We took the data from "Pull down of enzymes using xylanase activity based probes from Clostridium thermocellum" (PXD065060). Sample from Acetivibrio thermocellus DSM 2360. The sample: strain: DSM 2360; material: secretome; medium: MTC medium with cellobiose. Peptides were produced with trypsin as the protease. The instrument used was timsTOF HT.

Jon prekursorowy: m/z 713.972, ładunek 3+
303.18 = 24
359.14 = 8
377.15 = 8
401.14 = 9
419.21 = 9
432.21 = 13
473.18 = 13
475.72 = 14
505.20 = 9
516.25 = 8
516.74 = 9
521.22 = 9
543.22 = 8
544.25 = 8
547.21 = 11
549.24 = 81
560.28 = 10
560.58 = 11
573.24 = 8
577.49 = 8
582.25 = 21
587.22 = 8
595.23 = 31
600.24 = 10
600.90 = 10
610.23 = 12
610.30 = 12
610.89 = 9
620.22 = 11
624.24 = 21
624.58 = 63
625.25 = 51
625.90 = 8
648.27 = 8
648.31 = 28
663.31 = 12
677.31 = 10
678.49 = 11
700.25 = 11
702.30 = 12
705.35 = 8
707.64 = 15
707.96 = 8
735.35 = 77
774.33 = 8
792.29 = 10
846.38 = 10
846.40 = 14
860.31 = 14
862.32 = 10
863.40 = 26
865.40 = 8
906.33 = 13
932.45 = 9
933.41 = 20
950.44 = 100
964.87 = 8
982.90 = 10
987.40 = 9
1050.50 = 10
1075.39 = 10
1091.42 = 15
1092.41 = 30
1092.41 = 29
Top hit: DNFQDNGNWVSQSVMDQR
Certainty: 99%
Molecular formula: C88H130N28O33S; Intensity explained: 41%; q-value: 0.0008; Order taken from the database: D1-F3, N6-W9, M15-D16, Q17-R18
Annotation: 303.18 is y2, 359.14 is b3-H2O, 377.15 is b3, 401.14 is internal-DNGN, 475.72 is y8^2+, 505.20 is b4, 516.25 is y9-H2O^2+, 516.74 is y9-NH3^2+, 549.24 is y4, 620.22 is b5, 648.31 is y5, 735.35 is y6, 846.38 is y7-NH3, 863.40 is y7, 933.41 is y8-NH3, 950.44 is y8, 1091.42 is b9